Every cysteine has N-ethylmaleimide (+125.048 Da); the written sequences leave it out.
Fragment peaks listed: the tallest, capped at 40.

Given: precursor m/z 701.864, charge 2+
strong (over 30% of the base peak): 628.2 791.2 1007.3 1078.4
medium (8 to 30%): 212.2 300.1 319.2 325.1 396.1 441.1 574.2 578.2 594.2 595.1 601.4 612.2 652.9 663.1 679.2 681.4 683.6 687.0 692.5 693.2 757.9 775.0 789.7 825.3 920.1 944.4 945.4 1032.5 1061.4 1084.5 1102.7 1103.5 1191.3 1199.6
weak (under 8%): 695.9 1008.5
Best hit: PNLASEYPLVDGK
Posterior probability: 0.99
Modified residues: none; Calculated monoisotopic mass: 1401.7140 Da; Bonds covered: 7 of 12; Protein's organism: Mus musculus; Precursor neutral mass: 1401.713 Da; Residues the ladder does not order: P1-N2, S5-E6, P8-V10, G12-K13
Fragment matches:
m/z 319.2: y3+
m/z 325.1: b3+
m/z 396.1: b4+
m/z 594.2: b6-H2O+
m/z 595.1: b6-NH3+
m/z 612.2: b6+
m/z 628.2: y6+
m/z 692.5: precursor-H2O++
m/z 775.0: b7+
m/z 791.2: y7+
m/z 1007.3: y9+
m/z 1008.5: y9+ 13C
m/z 1061.4: y10-NH3+
m/z 1078.4: y10+
m/z 1084.5: b10+
m/z 1191.3: y11+
m/z 1199.6: b11+

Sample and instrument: The sample was digested using trypsin. Measured on Orbitrap Fusion Lumos (CID). Fragments were measured at unit resolution, so match them within 0.5 m/z.